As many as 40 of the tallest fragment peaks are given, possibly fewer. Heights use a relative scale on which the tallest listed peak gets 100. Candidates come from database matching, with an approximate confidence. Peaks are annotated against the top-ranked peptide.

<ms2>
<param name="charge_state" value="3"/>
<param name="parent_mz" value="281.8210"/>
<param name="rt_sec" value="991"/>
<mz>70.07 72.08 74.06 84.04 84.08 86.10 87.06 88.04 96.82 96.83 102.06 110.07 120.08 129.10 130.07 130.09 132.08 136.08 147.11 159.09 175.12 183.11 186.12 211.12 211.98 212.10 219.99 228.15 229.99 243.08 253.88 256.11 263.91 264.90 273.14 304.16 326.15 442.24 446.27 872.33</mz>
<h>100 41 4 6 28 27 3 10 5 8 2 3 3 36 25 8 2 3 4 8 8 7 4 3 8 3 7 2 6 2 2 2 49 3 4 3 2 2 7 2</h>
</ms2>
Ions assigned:
* 147.11 = y1
* 74.06 = y1^2
* 446.27 = y5
* 212.10 = b2
* 129.10 = y1-18
* 130.09 = y1-17
* 70.07 = immonium P
* 84.08 = immonium K-17
* 87.06 = immonium N
* 159.09 = immonium W
Candidate sequences:
1. PNWGGGKK (more likely than not)
Precursor neutral mass: 842.441 Da

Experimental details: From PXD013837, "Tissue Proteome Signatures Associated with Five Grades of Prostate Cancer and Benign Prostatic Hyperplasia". Derived from Homo sapiens. Proteins were cut into peptides with trypsin. MS/MS on Q Exactive, fragmentation by HCD.